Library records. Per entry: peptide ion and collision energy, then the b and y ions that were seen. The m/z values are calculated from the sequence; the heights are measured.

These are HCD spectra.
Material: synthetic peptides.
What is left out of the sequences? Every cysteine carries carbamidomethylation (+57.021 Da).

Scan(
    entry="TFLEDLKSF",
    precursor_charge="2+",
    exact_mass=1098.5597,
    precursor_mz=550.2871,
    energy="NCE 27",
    mz_array=[166.0863, 249.1234, 253.1183, 362.2074, 369.6871, 381.2133, 424.2316, 426.2291, 467.7477, 491.2500, 494.2973, 499.7633, 606.2770, 609.3243, 719.3610, 738.3668, 847.4560, 851.4509, 934.4880, 998.5193],
    intensity_array=[11, 100, 13, 14, 1, 18, 1, 12, 1, 4, 14, 7, 4, 23, 3, 42, 1, 83, 3, 3],
    assignment=["y1", "b2", "y2", "b3", "y6^2+", "y3", "b7^2+", "y7^2+", "b8^2+", "b4", "y4", "y8^2+", "b5", "y5", "b6", "y6", "b7", "y7", "b8", "y8"]
)

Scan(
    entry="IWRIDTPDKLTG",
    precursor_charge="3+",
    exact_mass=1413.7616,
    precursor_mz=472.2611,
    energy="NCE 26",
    mz_array=[177.0870, 228.6395, 285.1815, 290.1711, 300.1707, 315.6765, 342.6950, 366.2003, 393.2189, 418.2660, 441.7452, 456.2718, 480.2558, 499.2587, 533.2930, 558.3064, 563.3062, 569.3558, 619.8482, 630.3457, 651.3461, 670.3721, 684.3828, 731.3934, 785.4304, 846.4203, 959.5044, 997.5101, 1125.6051],
    intensity_array=[8, 1, 1, 2, 3, 33, 11, 3, 5, 4, 1, 4, 1, 1, 7, 22, 15, 1, 5, 34, 100, 2, 16, 5, 14, 1, 1, 2, 1],
    assignment=["y2", "b3^2+", "b4^2+", "y3", "b2", "y6^2+", "b5^2+", "y7^2+", "b6^2+", "y4", "b7^2+", "b3", "y9^2+", "b8^2+", "y5", "y10^2+", "b9^2+", "b4", "b10^2+", "y6", "y11^2+", "b11^2+", "b5", "y7", "b6", "y8", "y9", "b8", "b9"]
)

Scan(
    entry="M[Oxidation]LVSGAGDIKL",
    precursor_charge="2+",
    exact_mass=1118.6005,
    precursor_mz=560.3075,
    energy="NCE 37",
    mz_array=[132.1019, 260.1969, 261.1267, 360.1952, 373.2809, 488.3079, 545.3293, 616.3665, 673.3879, 760.4199, 859.4883, 972.5724],
    intensity_array=[9, 83, 100, 83, 37, 4, 12, 7, 24, 78, 53, 9],
    assignment=["y1", "y2", "b2", "b3", "y3", "y4", "y5", "y6", "y7", "y8", "y9", "y10"]
)

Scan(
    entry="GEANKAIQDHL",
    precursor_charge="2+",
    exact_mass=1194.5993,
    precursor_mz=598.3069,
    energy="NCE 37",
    mz_array=[132.1019, 187.0713, 258.1085, 269.1608, 372.1514, 384.1878, 412.7349, 469.7563, 500.2463, 505.2749, 512.2463, 532.7596, 571.2834, 625.3304, 684.3675, 696.3675, 812.4261, 824.4625, 927.4531, 938.5054, 1009.5425],
    intensity_array=[4, 100, 31, 77, 9, 36, 5, 7, 8, 11, 35, 7, 25, 48, 13, 74, 7, 29, 24, 14, 16],
    assignment=["y1", "b2", "b3", "y2", "b4", "y3", "y7^2+", "y8^2+", "b5", "y9^2+", "y4", "b10^2+", "b6", "y5", "b7", "y6", "b8", "y7", "b9", "y8", "y9"]
)